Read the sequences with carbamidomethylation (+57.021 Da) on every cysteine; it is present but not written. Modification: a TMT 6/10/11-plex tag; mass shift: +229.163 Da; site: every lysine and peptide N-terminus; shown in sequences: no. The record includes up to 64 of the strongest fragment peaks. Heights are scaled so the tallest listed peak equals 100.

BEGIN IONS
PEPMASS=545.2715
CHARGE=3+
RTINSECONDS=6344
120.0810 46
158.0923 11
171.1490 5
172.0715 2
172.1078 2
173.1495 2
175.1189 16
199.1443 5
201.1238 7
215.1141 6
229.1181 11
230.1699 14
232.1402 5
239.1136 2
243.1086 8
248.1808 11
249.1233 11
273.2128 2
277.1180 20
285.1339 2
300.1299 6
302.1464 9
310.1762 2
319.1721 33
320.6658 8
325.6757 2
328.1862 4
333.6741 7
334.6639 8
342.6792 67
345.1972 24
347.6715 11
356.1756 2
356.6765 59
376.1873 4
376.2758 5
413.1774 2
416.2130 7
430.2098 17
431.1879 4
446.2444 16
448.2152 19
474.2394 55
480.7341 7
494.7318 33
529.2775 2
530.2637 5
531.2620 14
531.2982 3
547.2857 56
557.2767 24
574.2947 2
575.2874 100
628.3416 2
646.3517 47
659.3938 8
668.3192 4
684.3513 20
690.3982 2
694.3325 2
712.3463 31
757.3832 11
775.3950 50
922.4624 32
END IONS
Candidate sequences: {"DETHFEVVESGR": "firm"}
Modified residues: only the fixed ones; Formula: C67[13C]4H109N18[15N]O25; Theoretical neutral mass: 1632.7947 Da; Explained intensity: 82%; Backbone bonds with an ion: 11 of 11; Taxon: Homo sapiens; Precursor neutral mass: 1632.793 Da; Order taken from the database: none
Ion assignments: y1 = 175.1189, y2 = 232.1402, y3 = 319.1721, y4 = 448.2152, y5 = 547.2857, y6 = 646.3517, y7 = 775.3950, y8 = 922.4624, y9²⁺ = 530.2637, b1 = 345.1972, b2 = 474.2394, b3 = 575.2874, b4 = 712.3463, b4²⁺ = 356.6765, b5²⁺ = 430.2098, b6²⁺ = 494.7318, y1-NH3 = 158.0923, y2-NH3 = 215.1141, y3-NH3 = 302.1464, y4-NH3 = 431.1879, y5-H2O = 529.2775, y6-H2O = 628.3416, y7-H2O = 757.3832, b3-H2O = 557.2767, b4-H2O = 694.3325, b4-H2O²⁺ = 347.6715, a2 = 446.2444, a4 = 684.3513, internal-VV-CO = 171.1490, internal-VV = 199.1443, internal-EV-CO = 201.1238, internal-EV = 229.1181, internal-TH = 239.1136, internal-FE-CO = 249.1233, internal-FE = 277.1180, internal-HF = 285.1339, internal-EVV-H2O = 310.1762, internal-EVV = 328.1862, internal-FEV = 376.1873, imm(F) = 120.0810, whole tag = 230.1699

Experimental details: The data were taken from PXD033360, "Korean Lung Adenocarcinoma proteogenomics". The material is from Homo sapiens. Sample details: material: lung tissue; clinical group: never-smoker lung adenocarcinoma without EGFR or ALK alteration; extract: tryptic peptides, high-pH reversed-phase fraction, global proteome; fraction: 24. Digestion was done with trypsin. Recorded with HCD fragmentation (instrument: Q Exactive).